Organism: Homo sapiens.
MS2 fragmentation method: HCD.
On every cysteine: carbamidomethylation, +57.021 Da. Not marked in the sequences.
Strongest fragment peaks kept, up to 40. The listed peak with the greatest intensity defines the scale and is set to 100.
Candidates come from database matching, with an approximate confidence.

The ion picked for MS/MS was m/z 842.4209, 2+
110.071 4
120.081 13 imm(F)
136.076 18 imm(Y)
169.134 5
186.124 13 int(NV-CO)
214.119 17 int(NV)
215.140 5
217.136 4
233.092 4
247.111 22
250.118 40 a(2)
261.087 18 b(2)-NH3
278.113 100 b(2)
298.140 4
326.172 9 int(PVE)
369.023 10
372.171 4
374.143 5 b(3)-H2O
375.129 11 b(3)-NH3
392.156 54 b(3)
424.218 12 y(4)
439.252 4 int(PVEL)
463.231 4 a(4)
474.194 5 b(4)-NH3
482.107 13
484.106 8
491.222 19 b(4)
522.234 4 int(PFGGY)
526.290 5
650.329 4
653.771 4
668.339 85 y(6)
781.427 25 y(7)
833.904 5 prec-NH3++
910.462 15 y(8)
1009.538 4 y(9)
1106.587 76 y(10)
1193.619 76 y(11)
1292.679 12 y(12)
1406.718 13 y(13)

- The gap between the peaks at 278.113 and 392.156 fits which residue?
  Between the peaks lies a gap of 114.043, matching asparagine (N), for which the residue mass is 114.043.

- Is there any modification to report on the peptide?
  No, none.

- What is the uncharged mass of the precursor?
  Taking the proton mass 1.00728 off the m/z and then multiplying by 2 gives 1682.827 Da.

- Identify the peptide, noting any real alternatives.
  1. NYNVSPVELPFGGYK | secure, 99%

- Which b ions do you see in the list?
  b2, b3 and b4.